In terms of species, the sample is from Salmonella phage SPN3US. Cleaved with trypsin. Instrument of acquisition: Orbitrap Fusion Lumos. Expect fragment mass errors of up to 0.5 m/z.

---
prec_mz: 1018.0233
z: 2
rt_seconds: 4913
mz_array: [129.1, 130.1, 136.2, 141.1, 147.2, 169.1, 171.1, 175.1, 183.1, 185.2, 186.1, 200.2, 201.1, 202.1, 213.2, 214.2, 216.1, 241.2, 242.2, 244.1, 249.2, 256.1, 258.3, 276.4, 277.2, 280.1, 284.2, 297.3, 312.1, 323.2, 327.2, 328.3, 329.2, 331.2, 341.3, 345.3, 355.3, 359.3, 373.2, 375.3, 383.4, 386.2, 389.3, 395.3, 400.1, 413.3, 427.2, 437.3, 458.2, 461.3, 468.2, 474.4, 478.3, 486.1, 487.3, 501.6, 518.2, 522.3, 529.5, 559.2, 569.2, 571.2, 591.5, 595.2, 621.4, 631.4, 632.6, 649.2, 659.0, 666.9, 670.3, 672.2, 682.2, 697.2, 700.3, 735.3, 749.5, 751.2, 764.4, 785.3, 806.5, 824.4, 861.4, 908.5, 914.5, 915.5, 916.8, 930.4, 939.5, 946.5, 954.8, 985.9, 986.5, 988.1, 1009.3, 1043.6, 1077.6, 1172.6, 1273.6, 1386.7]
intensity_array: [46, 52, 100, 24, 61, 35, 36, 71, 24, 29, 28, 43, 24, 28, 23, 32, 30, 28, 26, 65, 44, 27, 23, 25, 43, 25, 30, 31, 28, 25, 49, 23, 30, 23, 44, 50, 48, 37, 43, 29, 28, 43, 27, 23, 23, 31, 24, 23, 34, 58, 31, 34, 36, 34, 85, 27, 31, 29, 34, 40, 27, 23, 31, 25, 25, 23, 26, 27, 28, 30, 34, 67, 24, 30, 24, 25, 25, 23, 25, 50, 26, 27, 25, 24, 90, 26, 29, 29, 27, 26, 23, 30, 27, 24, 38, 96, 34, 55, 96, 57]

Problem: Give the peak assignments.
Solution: [(175.1, "y1"), (249.2, "a2"), (277.2, "b2"), (341.3, "y3-H2O"), (359.3, "y3"), (373.2, "b4-H2O"), (487.3, "y4"), (522.3, "y8^2"), (621.4, "a6"), (631.4, "b6-H2O"), (649.2, "b6"), (672.2, "y5"), (785.3, "y6"), (914.5, "y7"), (915.5, "y7 isotope"), (1009.3, "parent-H2O^2"), (1043.6, "y8"), (1172.6, "y9"), (1273.6, "y10"), (1386.7, "y11")]

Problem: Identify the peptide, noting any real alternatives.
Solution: YLGGEELTEEEIK[Carbamidomethyl]QALR - good, 90%

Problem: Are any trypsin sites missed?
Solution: No missed cleavages.